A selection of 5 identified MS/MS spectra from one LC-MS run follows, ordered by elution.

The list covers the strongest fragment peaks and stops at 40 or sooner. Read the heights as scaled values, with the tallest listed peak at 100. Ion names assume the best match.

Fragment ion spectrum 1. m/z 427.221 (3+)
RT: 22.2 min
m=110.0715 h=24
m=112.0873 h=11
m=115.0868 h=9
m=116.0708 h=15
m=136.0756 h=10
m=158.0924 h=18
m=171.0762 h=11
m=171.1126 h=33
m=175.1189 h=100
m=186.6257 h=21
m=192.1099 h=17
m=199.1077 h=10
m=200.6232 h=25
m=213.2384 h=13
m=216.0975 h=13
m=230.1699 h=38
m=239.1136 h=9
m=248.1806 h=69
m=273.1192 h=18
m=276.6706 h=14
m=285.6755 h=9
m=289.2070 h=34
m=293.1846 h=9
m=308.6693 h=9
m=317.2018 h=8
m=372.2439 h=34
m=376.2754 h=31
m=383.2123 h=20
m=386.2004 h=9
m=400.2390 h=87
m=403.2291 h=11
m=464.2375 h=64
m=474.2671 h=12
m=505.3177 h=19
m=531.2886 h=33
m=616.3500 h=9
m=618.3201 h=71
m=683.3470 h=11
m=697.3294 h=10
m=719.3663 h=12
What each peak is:
  112.0873 imm(R-NH3)
  158.0924 y1-NH3
  175.1189 y1
  216.0975 int. SGA
  230.1699 intact tag
  273.1192 y2-NH3
  289.2070 a1
  317.2018 b1
  386.2004 y3-NH3
  400.2390 b2-CH4SO
  403.2291 y3
  464.2375 b2
  474.2671 y4
  531.2886 y5
  618.3201 y6
  719.3663 y7
Rank 1: [+229.1629]-SM[+15.9949]PTSGALDR [99%]
Share of listed intensity explained: 55%
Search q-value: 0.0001
Residues the ladder does not order: L8-D9

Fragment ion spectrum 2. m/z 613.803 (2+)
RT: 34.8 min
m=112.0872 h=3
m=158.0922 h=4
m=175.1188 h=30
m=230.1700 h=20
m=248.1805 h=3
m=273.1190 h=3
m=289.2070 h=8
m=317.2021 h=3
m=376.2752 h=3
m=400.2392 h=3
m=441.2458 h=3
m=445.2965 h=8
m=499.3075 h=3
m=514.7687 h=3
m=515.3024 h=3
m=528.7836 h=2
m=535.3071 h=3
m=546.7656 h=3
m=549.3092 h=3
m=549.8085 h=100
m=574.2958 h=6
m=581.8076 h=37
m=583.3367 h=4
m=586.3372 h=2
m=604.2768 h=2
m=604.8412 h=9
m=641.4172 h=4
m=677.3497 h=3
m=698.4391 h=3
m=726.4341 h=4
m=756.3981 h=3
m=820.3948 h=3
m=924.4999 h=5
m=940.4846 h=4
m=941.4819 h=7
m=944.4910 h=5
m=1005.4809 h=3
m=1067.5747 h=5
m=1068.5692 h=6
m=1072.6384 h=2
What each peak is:
  112.0872 imm(R-NH3)
  158.0922 y1-NH3
  175.1188 y1
  230.1700 intact tag
  273.1190 y2-NH3
  289.2070 a1
  317.2021 b1
  400.2392 b2-CH4SO
  499.3075 b3-CH4SO
  535.3071 a3
  581.8076 p-CH4SO++
  677.3497 b4
  726.4341 b5-CH4SO
Rank 1: [+229.1629]-SM[+15.9949]VNLM[+15.9949]DR [90%]
Share of listed intensity explained: 38%
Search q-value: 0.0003
Residues the ladder does not order: M2-N4, L5-D7

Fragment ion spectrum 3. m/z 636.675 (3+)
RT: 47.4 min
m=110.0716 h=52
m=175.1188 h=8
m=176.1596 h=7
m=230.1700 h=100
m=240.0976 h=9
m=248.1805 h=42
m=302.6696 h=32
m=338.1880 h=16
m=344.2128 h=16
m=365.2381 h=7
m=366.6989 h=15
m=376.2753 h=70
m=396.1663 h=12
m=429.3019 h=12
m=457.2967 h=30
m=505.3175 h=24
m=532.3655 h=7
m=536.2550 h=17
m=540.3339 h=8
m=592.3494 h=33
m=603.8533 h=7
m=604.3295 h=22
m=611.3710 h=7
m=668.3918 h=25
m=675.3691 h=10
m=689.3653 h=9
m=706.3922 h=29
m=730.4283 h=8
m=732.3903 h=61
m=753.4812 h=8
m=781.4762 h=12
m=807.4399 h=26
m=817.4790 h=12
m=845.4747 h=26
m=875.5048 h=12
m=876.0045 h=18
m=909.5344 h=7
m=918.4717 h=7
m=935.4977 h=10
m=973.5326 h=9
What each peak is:
  230.1700 intact tag
  344.2128 b1
  376.2753 y1
  429.3019 a2
  457.2967 b2
  505.3175 y2
  540.3339 b3-CH4SO
  592.3494 y3
  604.3295 b3
  611.3710 b4-CH4SO
  668.3918 b5-CH4SO
  675.3691 b4
  689.3653 y4-NH3
  706.3922 y4
  732.3903 b5
  781.4762 b6-CH4SO
  807.4399 y5
  817.4790 a6
  845.4747 b6
  909.5344 b7-CH4SO
  918.4717 y6-NH3
  935.4977 y6
  973.5326 b7
Rank 1: [+229.1629]-NIM[+15.9949]AGLQQTNSEK[+229.1629] [99%]
Share of listed intensity explained: 67%
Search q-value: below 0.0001
Residues the ladder does not order: none

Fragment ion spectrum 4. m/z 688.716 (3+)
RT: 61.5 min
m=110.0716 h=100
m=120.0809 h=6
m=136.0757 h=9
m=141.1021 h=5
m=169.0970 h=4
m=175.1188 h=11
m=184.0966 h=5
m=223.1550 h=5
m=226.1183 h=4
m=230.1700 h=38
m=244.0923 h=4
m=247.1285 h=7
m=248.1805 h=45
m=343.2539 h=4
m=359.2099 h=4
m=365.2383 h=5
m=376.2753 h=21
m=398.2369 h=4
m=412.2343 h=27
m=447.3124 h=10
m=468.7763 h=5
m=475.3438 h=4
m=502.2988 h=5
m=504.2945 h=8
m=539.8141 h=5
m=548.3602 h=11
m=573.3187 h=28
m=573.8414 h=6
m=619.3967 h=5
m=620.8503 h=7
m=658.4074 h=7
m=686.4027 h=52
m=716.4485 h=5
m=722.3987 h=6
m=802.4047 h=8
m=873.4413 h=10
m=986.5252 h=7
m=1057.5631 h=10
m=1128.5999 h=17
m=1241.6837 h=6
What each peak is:
  110.0716 imm(H)
  175.1188 y1
  230.1700 intact tag
  244.0923 int. QD
  412.2343 b6++
  468.7763 b7++
  502.2988 y4
  504.2945 b8++
  539.8141 b9++
  573.3187 b4
  658.4074 a5
  686.4027 b5
  802.4047 y7
  873.4413 y8
  986.5252 y9
  1057.5631 y10
  1128.5999 y11
  1241.6837 y12
Rank 1: [+229.1629]-GNTALHIAALAGQDEVVR [99%]
Share of listed intensity explained: 66%
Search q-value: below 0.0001
Residues the ladder does not order: G1-A4, G12-D14, E15-V17

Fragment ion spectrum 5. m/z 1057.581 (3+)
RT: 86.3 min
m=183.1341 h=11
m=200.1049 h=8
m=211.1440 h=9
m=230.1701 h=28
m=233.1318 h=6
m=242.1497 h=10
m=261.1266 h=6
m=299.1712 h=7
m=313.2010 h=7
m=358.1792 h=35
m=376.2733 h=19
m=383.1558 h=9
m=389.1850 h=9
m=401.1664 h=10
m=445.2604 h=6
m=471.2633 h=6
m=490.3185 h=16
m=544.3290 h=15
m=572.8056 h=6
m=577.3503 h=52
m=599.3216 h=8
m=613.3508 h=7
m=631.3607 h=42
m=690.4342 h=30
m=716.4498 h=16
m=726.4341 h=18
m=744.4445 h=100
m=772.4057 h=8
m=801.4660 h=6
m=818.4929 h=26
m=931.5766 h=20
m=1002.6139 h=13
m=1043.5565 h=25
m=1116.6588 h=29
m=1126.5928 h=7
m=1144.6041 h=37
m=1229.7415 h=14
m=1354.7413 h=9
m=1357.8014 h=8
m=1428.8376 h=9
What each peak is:
  200.1049 int. QA
  211.1440 int. IP
  230.1701 intact tag
  233.1318 int. IM[+15.9949]-CO
  242.1497 int. LQ
  261.1266 int. IM[+15.9949]
  299.1712 int. INA
  358.1792 int. PIM[+15.9949]
  376.2733 y1
  389.1850 int. M[+15.9949]LQ
  401.1664 int. PSDT
  445.2604 b2
  471.2633 int. PIM[+15.9949]L
  490.3185 y2
  544.3290 b3
  577.3503 y3
  599.3216 int. PIM[+15.9949]LQ
  613.3508 b4-H2O
  631.3607 b4
  690.4342 y4
  716.4498 a5
  726.4341 b5-H2O
  744.4445 b5
  801.4660 y5-NH3
  818.4929 y5
  931.5766 y6
  1002.6139 y7
  1043.5565 b8
  1116.6588 y8
  1126.5928 b9-H2O
  1144.6041 b9
  1229.7415 y9
  1354.7413 b11
  1357.8014 y10
  1428.8376 y11
Rank 1: [+229.1629]-TNVSIPSDTPIM[+15.9949]LQAQINALQISNK[+229.1629] [99%]
Share of listed intensity explained: 94%
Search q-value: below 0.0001
Residues the ladder does not order: T1-N2, P6-D8, P10-I11, M12-Q14

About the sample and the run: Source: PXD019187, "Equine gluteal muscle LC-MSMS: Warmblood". The sample under study is from Equus caballus. Conditions of this sample: strain: Warmblood; material: gluteus medius muscle; mixed groups: myofibrillar myopathy and control horses in one TMT10 set; extract: RIPA buffer protein extract, tryptic peptides. Proteins were cut into peptides with trypsin. Instrument | Q Exactive HF.